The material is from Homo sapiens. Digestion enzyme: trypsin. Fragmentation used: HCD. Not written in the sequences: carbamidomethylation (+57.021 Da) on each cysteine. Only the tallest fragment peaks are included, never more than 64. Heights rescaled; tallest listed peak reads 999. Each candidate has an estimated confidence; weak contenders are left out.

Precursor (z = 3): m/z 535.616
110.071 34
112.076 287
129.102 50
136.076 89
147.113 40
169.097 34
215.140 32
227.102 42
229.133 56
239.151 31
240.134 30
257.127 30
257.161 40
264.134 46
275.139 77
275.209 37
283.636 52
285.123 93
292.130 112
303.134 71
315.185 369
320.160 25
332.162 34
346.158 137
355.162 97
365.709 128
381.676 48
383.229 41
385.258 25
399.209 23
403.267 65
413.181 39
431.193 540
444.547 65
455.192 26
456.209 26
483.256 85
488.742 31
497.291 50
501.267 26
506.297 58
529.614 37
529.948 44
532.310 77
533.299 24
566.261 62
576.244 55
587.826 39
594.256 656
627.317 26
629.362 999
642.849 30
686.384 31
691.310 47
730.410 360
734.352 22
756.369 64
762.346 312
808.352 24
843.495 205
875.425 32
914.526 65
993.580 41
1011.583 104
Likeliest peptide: [+42.0106]-PYQYPALTPEQKK, firm
Elemental formula: C75H113N17O22 | Calculated monoisotopic mass: 1603.8246 Da | Bond coverage: 11 of 12 | Protein match: Fructose-bisphosphate aldolase A (ALDOA, P04075) | Species: Homo sapiens | Precursor neutral mass: 1603.826 Da | Residues the ladder does not order: P1-Y2
Identified fragments:
112.08: a(1)
129.10: y(1)-H2O
136.08: imm. Y
147.11: y(1)
169.10: internal PA
215.14: internal LT
227.10: internal PE
257.16: internal QK
264.13: internal YQ-CO
275.14: a(2)
275.21: y(2)
285.12: b(2)-H2O
292.13: internal YQ
303.13: b(2)
315.19: y(5)^2
332.16: internal YPA
355.16: internal PEQ
365.71: y(6)^2
383.23: internal PALT
385.26: y(3)-H2O
403.27: y(3)
413.18: b(3)-H2O
431.19: b(3)
455.19: internal YQY
456.21: internal TPEQ
483.26: internal PEQK
497.29: y(9)-H2O^2
506.30: y(9)^2
529.61: parent-H2O^3
529.95: parent-H2O^3 13C
532.31: y(4)
566.26: a(4)
576.24: b(4)-H2O
587.83: y(10)^2
594.26: b(4)
629.36: y(5)
642.85: y(11)-H2O^2
691.31: b(5)
730.41: y(6)
734.35: a(6)
762.35: b(6)
843.50: y(7)
875.43: b(7)
914.53: y(8)
993.58: y(9)-H2O
1011.58: y(9)